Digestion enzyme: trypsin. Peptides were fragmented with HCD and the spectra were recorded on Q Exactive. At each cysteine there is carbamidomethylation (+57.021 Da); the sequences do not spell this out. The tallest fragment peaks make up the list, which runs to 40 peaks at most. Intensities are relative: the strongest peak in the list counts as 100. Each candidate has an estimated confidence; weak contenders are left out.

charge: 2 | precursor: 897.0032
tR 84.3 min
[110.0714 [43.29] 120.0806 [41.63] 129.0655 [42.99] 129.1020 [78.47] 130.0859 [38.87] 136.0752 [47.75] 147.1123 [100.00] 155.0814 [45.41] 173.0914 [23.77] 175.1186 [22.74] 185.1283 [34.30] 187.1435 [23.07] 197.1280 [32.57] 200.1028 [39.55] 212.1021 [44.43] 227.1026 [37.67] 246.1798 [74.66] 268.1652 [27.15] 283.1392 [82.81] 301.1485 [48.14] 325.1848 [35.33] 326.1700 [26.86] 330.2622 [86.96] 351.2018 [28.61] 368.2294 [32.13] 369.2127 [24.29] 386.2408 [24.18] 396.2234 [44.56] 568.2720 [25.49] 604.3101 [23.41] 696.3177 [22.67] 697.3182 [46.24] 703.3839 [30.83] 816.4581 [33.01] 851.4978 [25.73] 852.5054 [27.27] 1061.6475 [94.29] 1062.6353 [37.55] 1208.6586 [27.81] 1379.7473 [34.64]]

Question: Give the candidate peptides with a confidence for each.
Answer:
- AGATLGNFPIHQQVIVK | 0.99

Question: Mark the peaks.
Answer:
- 147.1123: y1
- 1061.6475: y9
- 283.1392: b4-H2O
- 129.1020: y1-H2O
- 246.1798: y2
- 301.1485: b4
- 155.0814: AT-H2O internal
- 396.2234: b5-H2O
- 110.0714: imm. H
- 129.0655: b2
- 120.0806: imm. F
- 200.1028: b3
- 130.0859: y1-NH3
- 703.3839: PIHQQV internal
- 852.5054: y7 iso1
- 851.4978: y7
- 568.2720: b7-NH3
- 173.0914: AT internal
- 604.3101: b12^2

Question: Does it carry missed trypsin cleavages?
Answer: Missed sites: 0.

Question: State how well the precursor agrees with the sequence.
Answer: Since the calculated m/z is 897.0071, the error works out to -4.3 ppm.